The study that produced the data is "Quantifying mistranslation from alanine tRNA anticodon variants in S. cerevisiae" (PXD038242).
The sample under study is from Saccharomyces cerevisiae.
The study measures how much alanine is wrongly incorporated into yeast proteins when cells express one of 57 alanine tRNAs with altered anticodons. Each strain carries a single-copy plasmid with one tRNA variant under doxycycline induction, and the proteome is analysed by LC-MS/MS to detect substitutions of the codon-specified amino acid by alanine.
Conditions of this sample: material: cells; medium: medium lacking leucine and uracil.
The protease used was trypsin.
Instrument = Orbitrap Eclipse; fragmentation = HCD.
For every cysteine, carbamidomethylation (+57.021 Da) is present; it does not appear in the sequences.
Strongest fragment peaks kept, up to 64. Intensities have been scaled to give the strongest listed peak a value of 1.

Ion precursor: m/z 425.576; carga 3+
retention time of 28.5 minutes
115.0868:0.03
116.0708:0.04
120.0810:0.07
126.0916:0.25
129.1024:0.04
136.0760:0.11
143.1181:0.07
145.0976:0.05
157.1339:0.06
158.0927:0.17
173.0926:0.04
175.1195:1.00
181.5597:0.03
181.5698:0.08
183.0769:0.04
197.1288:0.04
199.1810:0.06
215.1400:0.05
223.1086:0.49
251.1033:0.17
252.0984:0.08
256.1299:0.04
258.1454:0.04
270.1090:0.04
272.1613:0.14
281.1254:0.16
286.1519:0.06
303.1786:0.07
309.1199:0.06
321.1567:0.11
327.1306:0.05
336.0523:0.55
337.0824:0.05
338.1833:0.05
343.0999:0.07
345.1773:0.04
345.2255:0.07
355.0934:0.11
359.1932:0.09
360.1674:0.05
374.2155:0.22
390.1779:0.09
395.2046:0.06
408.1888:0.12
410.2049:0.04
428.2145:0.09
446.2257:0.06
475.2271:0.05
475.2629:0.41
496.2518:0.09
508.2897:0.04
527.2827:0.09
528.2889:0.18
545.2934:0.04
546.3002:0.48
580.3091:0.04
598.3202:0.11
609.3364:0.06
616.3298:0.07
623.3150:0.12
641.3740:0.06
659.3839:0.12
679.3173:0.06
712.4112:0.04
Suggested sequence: TK[+42.0106]SSVALATAQR (confidence 95%)
Chemical formula: C53H95N17O19; Theoretical neutral mass: 1273.6990 Da; Intensity explained: 53%; Bond coverage: 10 of 11; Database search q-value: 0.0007; Taxon: Saccharomyces cerevisiae; Observed mass: 1273.706 Da
Assigned peaks:
m/z 126.0916: imm. K(ac)-NH3
m/z 143.1181: imm. K(ac)
m/z 145.0976: int AT-CO
m/z 158.0927: y1-NH3
m/z 173.0926: int AT
m/z 175.1195: y1
m/z 258.1454: int K[+42.0106]S
m/z 272.1613: b2
m/z 286.1519: y2-NH3
m/z 303.1786: y2
m/z 345.1773: int K[+42.0106]SS
m/z 359.1932: b3
m/z 374.2155: y3
m/z 428.2145: b4-H2O
m/z 446.2257: b4
m/z 475.2629: y4
m/z 527.2827: b5-H2O
m/z 528.2889: y5-H2O
m/z 545.2934: b5
m/z 546.3002: y5
m/z 598.3202: b6-H2O
m/z 616.3298: b6
m/z 641.3740: y6-H2O
m/z 659.3839: y6
m/z 712.4112: y7-H2O